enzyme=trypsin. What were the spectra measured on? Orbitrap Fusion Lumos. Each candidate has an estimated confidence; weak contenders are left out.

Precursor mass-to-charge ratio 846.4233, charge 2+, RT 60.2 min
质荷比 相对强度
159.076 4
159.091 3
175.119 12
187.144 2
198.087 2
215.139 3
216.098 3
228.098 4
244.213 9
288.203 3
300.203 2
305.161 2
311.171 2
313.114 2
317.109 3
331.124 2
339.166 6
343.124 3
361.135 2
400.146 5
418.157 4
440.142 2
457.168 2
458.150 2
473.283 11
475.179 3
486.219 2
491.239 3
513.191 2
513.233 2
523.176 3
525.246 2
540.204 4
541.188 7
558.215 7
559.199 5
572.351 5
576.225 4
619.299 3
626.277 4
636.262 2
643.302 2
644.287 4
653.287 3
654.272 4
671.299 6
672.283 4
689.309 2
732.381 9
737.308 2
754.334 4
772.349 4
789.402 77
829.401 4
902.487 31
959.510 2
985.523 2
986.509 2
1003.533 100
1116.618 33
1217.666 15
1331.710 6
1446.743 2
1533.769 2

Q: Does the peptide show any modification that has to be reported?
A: Yes, carbamidomethylation on C11.

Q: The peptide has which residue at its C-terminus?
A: Arginine [R].

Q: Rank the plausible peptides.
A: GTSDNTITIGC(cam)VGQLR (99%)

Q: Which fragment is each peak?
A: 175.119 y1, 288.203 y2, 473.283 y4, 572.351 y5, 732.381 y6, 789.402 y7, 902.487 y8, 1003.533 y9, 1116.618 y10, 1217.666 y11, 1331.710 y12, 1446.743 y13, 1533.769 y14, 159.076 b2, 361.135 b4, 475.179 b5, 576.225 b6, 689.309 b7, 985.523 y9-H2O, 986.509 y9-NH3, 228.098 b3-H2O, 343.124 b4-H2O, 457.168 b5-H2O, 458.150 b5-NH3, 558.215 b6-H2O, 559.199 b6-NH3, 671.299 b7-H2O, 672.283 b7-NH3, 772.349 b8-H2O, 187.144 internal TI-CO, 198.087 internal NT-H2O, 215.139 internal TI, 216.098 internal NT, 313.114 internal DNT-H2O, 317.109 internal SDN, 331.124 internal DNT, 418.157 internal TSDN

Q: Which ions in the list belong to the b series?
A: b2, b4, b5, b6 and b7.